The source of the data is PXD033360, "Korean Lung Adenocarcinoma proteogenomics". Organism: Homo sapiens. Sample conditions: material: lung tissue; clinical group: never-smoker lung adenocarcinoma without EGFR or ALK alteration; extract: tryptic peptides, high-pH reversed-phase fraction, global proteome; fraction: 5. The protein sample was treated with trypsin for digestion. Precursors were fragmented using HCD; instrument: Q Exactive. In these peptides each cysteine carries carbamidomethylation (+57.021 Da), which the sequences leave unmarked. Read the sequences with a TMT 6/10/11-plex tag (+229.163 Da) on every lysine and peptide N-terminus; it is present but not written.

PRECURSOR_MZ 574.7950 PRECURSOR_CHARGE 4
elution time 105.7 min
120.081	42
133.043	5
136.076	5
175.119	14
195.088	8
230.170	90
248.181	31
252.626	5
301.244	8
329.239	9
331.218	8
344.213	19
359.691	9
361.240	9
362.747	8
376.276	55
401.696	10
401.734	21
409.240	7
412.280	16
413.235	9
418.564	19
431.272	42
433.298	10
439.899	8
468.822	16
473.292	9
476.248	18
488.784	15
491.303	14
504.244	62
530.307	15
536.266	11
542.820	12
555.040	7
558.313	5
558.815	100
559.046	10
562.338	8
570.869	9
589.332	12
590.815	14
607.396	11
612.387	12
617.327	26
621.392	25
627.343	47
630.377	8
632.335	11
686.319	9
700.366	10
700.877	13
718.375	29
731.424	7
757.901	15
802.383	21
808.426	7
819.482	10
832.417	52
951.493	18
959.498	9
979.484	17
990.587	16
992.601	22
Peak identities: 120.081 is immonium F, 133.043 is immonium C(cam), 230.170 is tag ion, 344.213 is b1+, 376.276 is y1+, 431.272 is y5++, 439.899 is y9+++, 473.292 is y2-H2O+, 476.248 is a2+, 488.784 is y6++, 491.303 is y2+, 504.244 is b2+, 558.815 is y8-CH4SO++, 589.332 is a3+, 590.815 is y8++, 617.327 is b3+, 630.377 is y3-NH3+, 700.366 is b4-H2O+, 718.375 is b4+, 731.424 is y4-NH3+, 832.417 is b5+, 951.493 is a6+, 979.484 is b6+
Rank 1: NCLTNFHGM[+15.9949]DLTRDK
Reliability: firm, 99%
Lower-ranked matches: nothing close
Modified residues: oxidation on M9; Calculated monoisotopic mass: 2295.1506 Da; Precursor error: +0.1 ppm; Bonds covered: 11 of 14; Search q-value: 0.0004; Protein match: Small ribosomal subunit protein eS1 (RPS3A, P61247); Protein positions: 95-109; Protein's organism: Homo sapiens; Measured neutral mass: 2295.151 Da; Order taken from the database: G8-M9, L11-R13